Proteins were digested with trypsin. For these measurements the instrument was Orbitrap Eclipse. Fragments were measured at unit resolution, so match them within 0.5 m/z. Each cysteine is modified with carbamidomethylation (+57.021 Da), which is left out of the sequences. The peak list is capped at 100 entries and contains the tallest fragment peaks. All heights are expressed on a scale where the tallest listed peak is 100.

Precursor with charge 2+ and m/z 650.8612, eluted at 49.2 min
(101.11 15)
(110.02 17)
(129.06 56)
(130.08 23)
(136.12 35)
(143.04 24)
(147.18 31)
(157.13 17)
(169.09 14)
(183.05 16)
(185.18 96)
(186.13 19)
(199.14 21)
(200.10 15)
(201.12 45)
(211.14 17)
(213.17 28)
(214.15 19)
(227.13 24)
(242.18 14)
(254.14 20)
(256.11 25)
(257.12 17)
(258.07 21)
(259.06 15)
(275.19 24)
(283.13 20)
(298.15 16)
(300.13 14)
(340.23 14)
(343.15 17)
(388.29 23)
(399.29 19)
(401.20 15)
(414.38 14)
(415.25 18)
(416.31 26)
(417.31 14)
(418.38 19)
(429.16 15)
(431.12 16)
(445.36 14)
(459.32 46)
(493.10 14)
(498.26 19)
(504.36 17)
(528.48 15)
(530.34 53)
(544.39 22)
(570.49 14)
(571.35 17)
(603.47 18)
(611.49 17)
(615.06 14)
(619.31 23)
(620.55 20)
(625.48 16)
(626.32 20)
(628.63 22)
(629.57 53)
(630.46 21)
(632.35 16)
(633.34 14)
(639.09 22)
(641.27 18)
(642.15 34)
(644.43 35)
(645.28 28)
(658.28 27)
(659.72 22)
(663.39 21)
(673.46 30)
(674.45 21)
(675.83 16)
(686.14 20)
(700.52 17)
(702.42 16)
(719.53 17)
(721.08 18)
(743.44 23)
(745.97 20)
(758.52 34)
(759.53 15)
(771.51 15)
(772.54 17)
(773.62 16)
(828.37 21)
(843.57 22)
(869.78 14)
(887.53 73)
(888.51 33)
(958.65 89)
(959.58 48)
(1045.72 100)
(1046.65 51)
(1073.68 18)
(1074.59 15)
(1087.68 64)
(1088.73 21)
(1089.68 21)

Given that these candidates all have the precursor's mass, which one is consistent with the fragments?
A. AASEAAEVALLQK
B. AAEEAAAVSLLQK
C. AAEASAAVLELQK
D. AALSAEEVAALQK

Which one? D, AALSAEEVAALQK. Matching the b and y ions to the spectrum gives 7 for A, 8 for B, 9 for C and 16 for D.

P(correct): 0.99
What each peak is: 129.06 [y1-H2O], 143.04 [b2], 147.18 [y1], 256.11 [b3], 275.19 [y2], 343.15 [b4], 388.29 [y3], 414.38 [b5], 459.32 [y4], 530.34 [y5], 629.57 [y6], 630.46 [y6 M+1], 642.15 [precursor-H2O(2+)], 758.52 [y7], 759.53 [y7 M+1], 771.51 [b8], 887.53 [y8], 888.51 [y8 M+1], 958.65 [y9], 959.58 [y9 M+1], 1045.72 [y10], 1046.65 [y10 M+1]